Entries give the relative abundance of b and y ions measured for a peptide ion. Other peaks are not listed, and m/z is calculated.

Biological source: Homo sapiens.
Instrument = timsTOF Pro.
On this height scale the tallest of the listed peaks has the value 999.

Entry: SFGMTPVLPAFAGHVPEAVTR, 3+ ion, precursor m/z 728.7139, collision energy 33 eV
235.108 = 386 b2
292.129 = 524 b3
423.170 = 447 b4
446.272 = 684 y4
524.217 = 464 b5
672.367 = 370 y6
676.359 = 651 y13 2+
732.902 = 999 y14 2+
771.436 = 359 y7
830.962 = 591 y16 2+
881.486 = 370 y17 2+
908.495 = 260 y8
965.516 = 260 y9
975.517 = 204 y19 2+
1036.553 = 441 y10
1183.622 = 392 y11
1351.712 = 199 y13
1660.917 = 221 y16

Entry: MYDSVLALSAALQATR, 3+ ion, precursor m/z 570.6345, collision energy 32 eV
347.204 = 477 y3
475.262 = 865 y4
588.346 = 679 y5
596.238 = 999 b5
659.383 = 775 y6
709.323 = 418 b6
730.421 = 425 y7
780.360 = 962 b7
817.453 = 462 y8
930.537 = 783 y9
980.476 = 597 b9
1001.574 = 403 y10

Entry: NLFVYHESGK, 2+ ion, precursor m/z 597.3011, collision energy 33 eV
291.166 = 509 y3
375.203 = 403 b3
420.209 = 422 y4
474.271 = 670 b4
557.268 = 571 y5
720.331 = 999 y6
819.400 = 267 y7
966.468 = 707 y8

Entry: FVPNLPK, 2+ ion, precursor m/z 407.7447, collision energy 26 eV
244.166 = 402 y2
344.197 = 309 b3
357.250 = 453 y3
471.293 = 340 y4
568.345 = 999 y5
667.414 = 312 y6

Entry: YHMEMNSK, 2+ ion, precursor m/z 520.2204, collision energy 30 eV
301.130 = 978 b2
432.170 = 808 b3
479.228 = 914 y4
561.213 = 606 b4
608.271 = 999 y5
692.253 = 542 b5

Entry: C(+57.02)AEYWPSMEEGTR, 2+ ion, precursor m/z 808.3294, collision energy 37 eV
232.075 = 735 b2
333.188 = 999 y3
361.118 = 801 b3
524.181 = 776 b4
710.260 = 586 b5
807.313 = 446 b6
809.346 = 809 y7
906.399 = 883 y8
1092.478 = 685 y9
1255.541 = 495 y10
1283.471 = 289 b10
1384.584 = 297 y11